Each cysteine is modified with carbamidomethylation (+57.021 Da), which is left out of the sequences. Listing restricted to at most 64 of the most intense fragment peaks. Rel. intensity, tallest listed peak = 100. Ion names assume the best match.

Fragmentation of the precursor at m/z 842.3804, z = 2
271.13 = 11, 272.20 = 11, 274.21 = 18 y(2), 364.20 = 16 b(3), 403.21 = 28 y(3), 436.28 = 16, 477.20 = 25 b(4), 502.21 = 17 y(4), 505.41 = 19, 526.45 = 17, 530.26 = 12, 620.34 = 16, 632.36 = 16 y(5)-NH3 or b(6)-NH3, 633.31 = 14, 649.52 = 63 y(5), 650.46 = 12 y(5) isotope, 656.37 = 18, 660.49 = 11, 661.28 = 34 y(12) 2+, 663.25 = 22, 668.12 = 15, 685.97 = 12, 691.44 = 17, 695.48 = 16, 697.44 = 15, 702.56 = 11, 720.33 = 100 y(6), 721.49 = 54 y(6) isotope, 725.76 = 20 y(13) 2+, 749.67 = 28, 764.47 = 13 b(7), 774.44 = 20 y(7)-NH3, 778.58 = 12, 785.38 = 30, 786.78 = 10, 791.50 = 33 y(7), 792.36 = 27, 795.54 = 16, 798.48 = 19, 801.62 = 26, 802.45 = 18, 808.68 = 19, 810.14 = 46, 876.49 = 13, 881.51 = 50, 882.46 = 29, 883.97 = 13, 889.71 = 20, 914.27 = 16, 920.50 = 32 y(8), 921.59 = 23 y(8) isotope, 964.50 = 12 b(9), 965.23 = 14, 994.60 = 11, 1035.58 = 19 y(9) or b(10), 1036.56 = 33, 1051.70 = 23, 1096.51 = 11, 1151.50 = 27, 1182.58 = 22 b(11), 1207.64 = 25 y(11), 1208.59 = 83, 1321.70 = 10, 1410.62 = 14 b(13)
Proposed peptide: YAELGDDEAAM(+15.99)VEVR (99%)
Modified residues: oxidation on M11
Precursor mass error: +0.3 ppm
Explained intensity: 42%
Backbone bonds with an ion: 10 of 14
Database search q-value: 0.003
Measured neutral mass: 1682.746 Da

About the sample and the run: The study identifies the proteins forming slime-secreting nozzle structures in gliding myxobacteria and cyanobacteria. Nozzle-enriched fractions from cell envelopes of Myxococcus xanthus and several filamentous cyanobacteria were purified by density gradients and analysed by mass spectrometry to identify PilQ/GspD family secretins. Sample details: organism: Microcoleus autumnalis (Phormidium autumnale); material: cell envelope. Protein cleavage by trypsin. Which instrument and fragmentation? LTQ Orbitrap Elite and CID. Fragment masses are of low resolution, good to about 0.5 m/z.